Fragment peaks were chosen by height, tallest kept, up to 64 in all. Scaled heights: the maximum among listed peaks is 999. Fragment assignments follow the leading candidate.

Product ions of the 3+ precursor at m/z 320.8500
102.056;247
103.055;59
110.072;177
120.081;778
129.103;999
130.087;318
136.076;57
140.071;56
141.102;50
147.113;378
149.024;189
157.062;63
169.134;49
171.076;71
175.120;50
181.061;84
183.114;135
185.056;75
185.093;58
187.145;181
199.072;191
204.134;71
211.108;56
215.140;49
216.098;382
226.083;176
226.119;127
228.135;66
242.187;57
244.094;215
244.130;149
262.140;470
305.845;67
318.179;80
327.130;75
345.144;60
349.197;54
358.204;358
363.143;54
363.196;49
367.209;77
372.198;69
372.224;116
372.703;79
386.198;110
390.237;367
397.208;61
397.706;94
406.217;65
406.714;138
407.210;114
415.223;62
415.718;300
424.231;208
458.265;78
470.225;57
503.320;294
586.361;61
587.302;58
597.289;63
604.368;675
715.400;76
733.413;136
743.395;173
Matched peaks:
y1	147.11
y2	262.14
y3	390.24
y4	503.32
y5	604.37
y6	733.41
y6(2+)	367.21
y7(2+)	424.23
b2	228.14
y1-H2O	129.10
y1-NH3	130.09
y2-H2O	244.13
y3-H2O	372.22
y5-H2O	586.36
y6-H2O	715.40
y6-H2O(2+)	358.20
y7-H2O(2+)	415.22
y7-NH3(2+)	415.72
b2-NH3	211.11
TI-CO internal	187.15
TI internal	215.14
NE-CO internal	216.10
NE-H2O internal	226.08
IK internal	242.19
NE internal	244.09
NET-H2O internal	327.13
NET internal	345.14
TIKD internal	458.27
E immonium	102.06
Putative peptide: LNETIKDK
Estimated probability: 0.99
Close rivals: n/a
Modifications: none
Calculated mass: 959.5288 Da
Precursor mass error: -0.6 ppm
Share of listed intensity explained: 64%
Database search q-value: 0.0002
Species: Plasmodium falciparum
Neutral mass: 959.528 Da

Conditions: Organism of origin: Plasmodium falciparum 3D7. The proteins were cleaved with trypsin. Mass spectrometer: Q Exactive Plus.